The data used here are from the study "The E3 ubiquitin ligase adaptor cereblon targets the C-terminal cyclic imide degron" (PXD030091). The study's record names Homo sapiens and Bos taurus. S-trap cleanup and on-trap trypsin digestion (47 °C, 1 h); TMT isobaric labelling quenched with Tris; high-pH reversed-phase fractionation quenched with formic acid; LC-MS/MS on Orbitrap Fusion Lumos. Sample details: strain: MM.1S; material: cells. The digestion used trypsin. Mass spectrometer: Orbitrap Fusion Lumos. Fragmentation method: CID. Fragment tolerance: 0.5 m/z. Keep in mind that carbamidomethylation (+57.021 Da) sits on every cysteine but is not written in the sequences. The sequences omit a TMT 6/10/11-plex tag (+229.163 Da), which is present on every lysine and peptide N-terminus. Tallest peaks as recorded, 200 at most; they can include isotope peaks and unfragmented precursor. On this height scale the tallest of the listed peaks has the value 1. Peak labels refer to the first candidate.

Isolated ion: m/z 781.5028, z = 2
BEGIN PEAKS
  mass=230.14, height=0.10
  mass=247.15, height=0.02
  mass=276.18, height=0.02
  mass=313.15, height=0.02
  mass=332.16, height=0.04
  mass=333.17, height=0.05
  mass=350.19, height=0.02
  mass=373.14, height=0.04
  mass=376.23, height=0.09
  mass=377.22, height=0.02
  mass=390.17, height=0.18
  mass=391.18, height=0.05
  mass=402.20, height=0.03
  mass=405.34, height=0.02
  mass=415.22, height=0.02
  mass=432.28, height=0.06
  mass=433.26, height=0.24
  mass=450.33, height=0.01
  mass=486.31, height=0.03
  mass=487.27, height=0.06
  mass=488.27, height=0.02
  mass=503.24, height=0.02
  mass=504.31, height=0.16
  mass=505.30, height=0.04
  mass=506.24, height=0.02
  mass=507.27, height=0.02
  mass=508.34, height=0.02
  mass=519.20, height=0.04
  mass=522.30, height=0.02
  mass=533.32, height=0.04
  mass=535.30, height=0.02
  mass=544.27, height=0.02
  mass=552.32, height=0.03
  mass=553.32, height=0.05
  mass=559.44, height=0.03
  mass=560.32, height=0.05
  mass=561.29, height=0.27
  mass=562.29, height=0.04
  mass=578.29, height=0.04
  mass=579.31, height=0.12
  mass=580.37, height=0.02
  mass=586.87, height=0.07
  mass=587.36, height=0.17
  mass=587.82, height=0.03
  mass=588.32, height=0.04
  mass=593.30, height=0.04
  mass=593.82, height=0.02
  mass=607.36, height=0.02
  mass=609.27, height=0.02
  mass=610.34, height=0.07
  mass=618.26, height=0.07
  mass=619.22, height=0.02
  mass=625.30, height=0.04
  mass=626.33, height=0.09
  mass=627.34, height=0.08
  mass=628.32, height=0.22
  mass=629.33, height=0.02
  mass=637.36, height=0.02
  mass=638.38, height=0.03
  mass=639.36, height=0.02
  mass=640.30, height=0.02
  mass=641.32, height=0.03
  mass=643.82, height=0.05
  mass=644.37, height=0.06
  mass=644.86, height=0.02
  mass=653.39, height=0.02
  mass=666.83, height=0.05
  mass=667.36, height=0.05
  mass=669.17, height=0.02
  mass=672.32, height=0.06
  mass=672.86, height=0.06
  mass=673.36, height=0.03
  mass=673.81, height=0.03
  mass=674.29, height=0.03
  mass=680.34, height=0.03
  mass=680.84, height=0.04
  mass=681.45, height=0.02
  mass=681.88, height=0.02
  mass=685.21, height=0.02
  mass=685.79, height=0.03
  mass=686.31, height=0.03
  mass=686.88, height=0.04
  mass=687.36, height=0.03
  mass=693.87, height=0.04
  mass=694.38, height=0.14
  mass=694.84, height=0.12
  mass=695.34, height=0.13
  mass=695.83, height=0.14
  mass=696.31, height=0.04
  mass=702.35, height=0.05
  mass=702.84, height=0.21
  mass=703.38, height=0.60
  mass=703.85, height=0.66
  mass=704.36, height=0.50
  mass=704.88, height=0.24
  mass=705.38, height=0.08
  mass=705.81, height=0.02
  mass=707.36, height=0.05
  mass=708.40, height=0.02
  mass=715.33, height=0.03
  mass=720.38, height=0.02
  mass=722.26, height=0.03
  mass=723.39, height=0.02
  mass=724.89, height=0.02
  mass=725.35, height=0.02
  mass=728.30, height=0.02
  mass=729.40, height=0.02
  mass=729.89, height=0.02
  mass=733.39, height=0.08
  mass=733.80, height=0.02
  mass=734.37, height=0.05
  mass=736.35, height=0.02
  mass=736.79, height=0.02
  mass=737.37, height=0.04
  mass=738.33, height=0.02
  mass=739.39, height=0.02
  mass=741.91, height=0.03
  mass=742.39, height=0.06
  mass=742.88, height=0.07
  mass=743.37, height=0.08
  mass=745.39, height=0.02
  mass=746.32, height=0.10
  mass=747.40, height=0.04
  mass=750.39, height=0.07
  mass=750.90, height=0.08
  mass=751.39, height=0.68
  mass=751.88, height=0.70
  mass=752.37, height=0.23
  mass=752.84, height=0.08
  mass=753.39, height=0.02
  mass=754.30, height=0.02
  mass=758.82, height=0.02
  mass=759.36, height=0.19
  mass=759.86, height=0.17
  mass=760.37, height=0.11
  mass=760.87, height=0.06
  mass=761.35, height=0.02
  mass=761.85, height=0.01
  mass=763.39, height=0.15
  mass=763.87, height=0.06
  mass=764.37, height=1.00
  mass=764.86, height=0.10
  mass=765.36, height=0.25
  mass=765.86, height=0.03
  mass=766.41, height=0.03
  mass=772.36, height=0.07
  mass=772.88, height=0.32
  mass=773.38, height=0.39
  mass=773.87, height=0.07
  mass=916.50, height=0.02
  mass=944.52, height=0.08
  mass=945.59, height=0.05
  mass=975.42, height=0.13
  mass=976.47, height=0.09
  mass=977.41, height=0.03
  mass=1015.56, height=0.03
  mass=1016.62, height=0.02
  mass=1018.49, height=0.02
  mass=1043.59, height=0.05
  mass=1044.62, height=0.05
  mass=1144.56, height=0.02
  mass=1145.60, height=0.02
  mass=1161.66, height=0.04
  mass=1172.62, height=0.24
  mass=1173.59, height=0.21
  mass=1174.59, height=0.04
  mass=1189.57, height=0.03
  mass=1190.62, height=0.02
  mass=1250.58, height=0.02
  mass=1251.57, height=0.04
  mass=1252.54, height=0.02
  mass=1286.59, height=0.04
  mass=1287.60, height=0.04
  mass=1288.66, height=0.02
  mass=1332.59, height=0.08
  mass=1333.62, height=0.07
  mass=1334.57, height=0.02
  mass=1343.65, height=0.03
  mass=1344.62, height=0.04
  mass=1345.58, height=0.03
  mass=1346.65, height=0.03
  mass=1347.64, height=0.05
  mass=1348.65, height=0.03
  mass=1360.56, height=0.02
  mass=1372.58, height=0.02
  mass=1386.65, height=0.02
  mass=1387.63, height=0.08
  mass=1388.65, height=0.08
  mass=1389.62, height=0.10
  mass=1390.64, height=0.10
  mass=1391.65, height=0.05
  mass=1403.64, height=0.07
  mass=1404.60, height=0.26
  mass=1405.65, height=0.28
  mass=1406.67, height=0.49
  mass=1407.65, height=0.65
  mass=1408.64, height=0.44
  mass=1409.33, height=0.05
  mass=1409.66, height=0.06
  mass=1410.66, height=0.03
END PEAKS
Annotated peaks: 276.18: y2, 390.17: y3, 391.18: y3 isotope, 519.20: y4, 559.44: a1, 587.36: b1, 618.26: y5, 619.22: y5 isotope, 772.88: prec-H2O^2+, 773.38: prec-NH3^2+, 944.52: b2, 945.59: b2 isotope, 975.42: y6, 976.47: y6 isotope, 1172.62: b4, 1173.59: b4 isotope
Best match: KKVENTR
Match probability: 0.90
Lower-ranked matches: -
Modifications: only the fixed ones
Formula: C60[13C]12H127N16[15N]3O18
Calculated monoisotopic mass: 1560.9920 Da
Mass error: -0.6 ppm
From protein: Calcyclin-binding protein (CACYBP, Q9HB71)
Organism: Homo sapiens
Neutral mass: 1560.991 Da